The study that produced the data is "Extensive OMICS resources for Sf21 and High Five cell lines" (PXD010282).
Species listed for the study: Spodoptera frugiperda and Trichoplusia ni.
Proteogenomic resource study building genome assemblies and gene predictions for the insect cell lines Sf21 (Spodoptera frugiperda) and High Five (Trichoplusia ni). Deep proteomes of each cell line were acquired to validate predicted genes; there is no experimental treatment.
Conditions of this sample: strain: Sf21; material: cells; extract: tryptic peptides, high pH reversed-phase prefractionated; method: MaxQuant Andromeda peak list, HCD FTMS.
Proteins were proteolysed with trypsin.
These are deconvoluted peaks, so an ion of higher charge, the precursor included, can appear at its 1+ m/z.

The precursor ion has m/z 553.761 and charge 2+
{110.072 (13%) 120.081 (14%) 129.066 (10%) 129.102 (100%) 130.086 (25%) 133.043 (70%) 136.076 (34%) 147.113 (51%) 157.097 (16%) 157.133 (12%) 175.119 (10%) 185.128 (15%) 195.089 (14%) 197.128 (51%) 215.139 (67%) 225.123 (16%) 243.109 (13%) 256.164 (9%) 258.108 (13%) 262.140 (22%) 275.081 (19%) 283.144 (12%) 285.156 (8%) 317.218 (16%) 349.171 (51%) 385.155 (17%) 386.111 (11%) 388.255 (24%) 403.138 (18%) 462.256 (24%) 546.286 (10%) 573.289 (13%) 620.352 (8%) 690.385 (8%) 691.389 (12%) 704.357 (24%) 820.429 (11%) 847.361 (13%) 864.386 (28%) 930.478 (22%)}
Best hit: ELC[Carbamidomethyl]NQLSDK, almost certain, 99%
Modified residues: carbamidomethylation on C3
Molecular formula: C44H75N13O18S
Calculated monoisotopic mass: 1105.5074 Da
Bonds covered: 6 of 8
Ion assignments: 129.102 y1-H2O | 133.043 Imm-C(cam) | 215.139 a2 | 349.171 y3 | 147.113 y1 | 864.386 y7 | 130.086 y1-NH3 | 704.357 y6 | 462.256 y4 | 262.140 y2 | 403.138 C[Carbamidomethyl]NQ internal | 385.155 b3-H2O | 225.123 b2-H2O | 573.289 y5-NH3 | 847.361 y7-NH3